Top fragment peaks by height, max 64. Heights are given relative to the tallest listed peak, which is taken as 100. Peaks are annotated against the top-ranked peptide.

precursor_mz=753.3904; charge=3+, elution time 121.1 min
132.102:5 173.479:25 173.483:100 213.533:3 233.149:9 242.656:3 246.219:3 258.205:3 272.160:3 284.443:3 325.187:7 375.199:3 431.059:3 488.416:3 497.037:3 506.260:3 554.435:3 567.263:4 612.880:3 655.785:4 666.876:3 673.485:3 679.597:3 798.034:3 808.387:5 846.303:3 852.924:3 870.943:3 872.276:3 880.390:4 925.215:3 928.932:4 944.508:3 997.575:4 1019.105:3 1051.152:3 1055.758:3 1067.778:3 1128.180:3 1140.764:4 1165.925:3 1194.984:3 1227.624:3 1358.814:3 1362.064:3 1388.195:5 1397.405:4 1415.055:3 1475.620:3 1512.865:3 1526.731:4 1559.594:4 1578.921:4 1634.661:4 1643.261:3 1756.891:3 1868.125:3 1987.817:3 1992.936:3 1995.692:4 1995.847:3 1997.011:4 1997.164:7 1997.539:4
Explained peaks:
132.102 → y1 +L
233.149 → y2 +T
272.160 → b3 +VAT
506.260 → b5 +AY
944.508 → b9
325.187 → b4-H2O
Interpretation: VATAYPDLIGEDPSNALANLTL (prob. 60%)
Neutral mass: 2257.149 Da

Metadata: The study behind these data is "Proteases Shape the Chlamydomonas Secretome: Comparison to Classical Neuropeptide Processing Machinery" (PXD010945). This sample is of Chlamydomonas reinhardtii origin. Sample conditions: material: soluble secretome of mating gametes; extract: SDS-PAGE gel slice, tryptic digest. Digestion: trypsin. Instrument: Orbitrap Fusion (fragmentation by HCD).